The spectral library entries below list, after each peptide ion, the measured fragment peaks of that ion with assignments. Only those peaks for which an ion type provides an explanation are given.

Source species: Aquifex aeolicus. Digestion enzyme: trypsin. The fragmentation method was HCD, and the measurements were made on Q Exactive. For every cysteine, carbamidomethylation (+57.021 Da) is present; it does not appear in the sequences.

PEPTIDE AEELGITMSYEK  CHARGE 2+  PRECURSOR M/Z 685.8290
173.0921;0.625 a2
197.1283;0.067 IT-H2O internal
201.0869;1.000 b2
215.1390;0.131 IT internal
225.1237;0.055 EL-H2O internal
241.0818;0.046 EE-H2O internal
243.1343;0.069 EL internal
258.1451;0.076 y2-H2O
259.0924;0.073 EE internal
276.1556;0.052 y2
312.1176;0.046 b3-H2O
330.1292;0.623 b3
439.2198;0.103 y3
443.2152;0.054 b4
500.2381;0.049 b5
526.2499;0.313 y4
657.2889;0.167 y5
758.3397;0.638 y6
871.4257;0.178 y7
910.4359;0.043 y8-H2O
928.4438;0.963 y8
1041.5286;0.365 y9
1152.5504;0.073 y10-H2O
1170.5702;0.276 y10
Certainty: 99%

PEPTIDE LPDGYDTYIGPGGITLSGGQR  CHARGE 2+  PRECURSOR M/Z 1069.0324
175.1187;0.074 y1
211.1430;0.036 b2
213.0873;0.035 PD internal
215.1387;0.030 IT internal
270.1085;0.055 PDG internal
326.1708;0.052 b3
383.1890;0.042 b4
417.2218;0.048 y4
433.1736;0.061 PDGY internal
504.2498;0.073 y5
518.2621;0.060 a5
546.2594;0.060 b5
548.2017;0.126 PDGYD internal
617.3403;0.044 y6
661.2841;0.121 b6
718.3897;0.057 y7
744.3126;0.052 b7-H2O
907.3832;0.068 b8-H2O
925.3862;0.174 b8
1012.4937;0.064 y20 2+
1020.4629;0.035 b9-H2O
1038.4855;0.111 b9
1042.5626;0.394 y11
1060.0275;0.087 prec-H2O 2+
1095.5142;0.040 b10
1099.5848;1.000 y12
1212.6711;0.386 y13
1375.7212;0.216 y14
1459.7804;0.044 y15-NH3
1476.7903;0.165 y15
1591.8217;0.133 y16
1926.9362;0.042 y19
Certainty: 99%